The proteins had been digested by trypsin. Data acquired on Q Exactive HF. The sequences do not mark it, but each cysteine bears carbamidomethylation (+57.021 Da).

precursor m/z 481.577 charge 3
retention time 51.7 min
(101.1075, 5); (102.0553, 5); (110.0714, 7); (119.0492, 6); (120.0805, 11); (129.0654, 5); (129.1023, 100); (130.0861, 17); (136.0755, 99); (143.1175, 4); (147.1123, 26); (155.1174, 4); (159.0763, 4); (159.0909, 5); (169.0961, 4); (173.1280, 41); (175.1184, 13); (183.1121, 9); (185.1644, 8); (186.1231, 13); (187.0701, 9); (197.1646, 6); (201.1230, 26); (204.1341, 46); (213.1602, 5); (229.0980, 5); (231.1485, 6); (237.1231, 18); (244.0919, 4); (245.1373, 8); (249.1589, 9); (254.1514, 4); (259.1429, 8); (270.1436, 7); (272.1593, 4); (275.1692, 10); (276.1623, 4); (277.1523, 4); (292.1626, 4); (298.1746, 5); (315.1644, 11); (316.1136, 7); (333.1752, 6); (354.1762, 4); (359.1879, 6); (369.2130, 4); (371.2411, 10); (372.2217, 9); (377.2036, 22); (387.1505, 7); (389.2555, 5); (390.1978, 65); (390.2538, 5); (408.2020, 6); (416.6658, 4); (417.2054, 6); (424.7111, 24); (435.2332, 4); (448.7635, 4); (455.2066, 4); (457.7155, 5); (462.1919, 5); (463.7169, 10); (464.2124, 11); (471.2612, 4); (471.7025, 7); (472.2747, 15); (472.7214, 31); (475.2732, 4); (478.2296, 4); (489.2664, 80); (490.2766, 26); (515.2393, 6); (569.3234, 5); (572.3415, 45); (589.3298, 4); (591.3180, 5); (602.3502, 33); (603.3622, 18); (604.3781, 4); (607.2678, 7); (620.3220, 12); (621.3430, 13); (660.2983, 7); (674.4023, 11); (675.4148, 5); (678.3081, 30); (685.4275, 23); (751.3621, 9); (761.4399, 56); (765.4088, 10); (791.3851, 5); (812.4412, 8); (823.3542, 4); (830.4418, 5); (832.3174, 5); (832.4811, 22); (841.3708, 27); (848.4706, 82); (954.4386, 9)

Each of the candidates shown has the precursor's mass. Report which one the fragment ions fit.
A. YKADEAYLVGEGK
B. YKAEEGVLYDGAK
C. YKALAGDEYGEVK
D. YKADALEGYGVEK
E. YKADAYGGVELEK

Best fit: A
Matches among the b and y ions: 13 for A, 6 for B, 3 for C, 5 for D and 3 for E.

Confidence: near certain
Fragment matches: 101.1075 [K immonium], 102.0553 [E immonium], 129.1023 [y1-H2O+], 130.0861 [y1-NH3+], 136.0755 [Y immonium], 147.1123 [y1+], 186.1231 [y2-H2O+], 204.1341 [y2+], 244.0919 [int. GEG], 245.1373 [y5++], 292.1626 [b2+], 315.1644 [y3-H2O+], 316.1136 [int. ADE], 333.1752 [y3+], 387.1505 [int. ADEA], 390.1978 [y4+], 471.2612 [y5-H2O+], 478.2296 [b4+], 489.2664 [y5+], 602.3502 [y6+], 607.2678 [b5+], 660.2983 [b6-H2O+], 678.3081 [b6+], 765.4088 [y7+], 823.3542 [b7-H2O+], 841.3708 [b7+]
Further peaks fit a co-eluting peptide: KFLPSIAGK, 2+, precursor 480.80. Ions: 275.1692 [y3+], 389.2555 [b3+], 572.3415 [y6+], 685.4275 [y7+]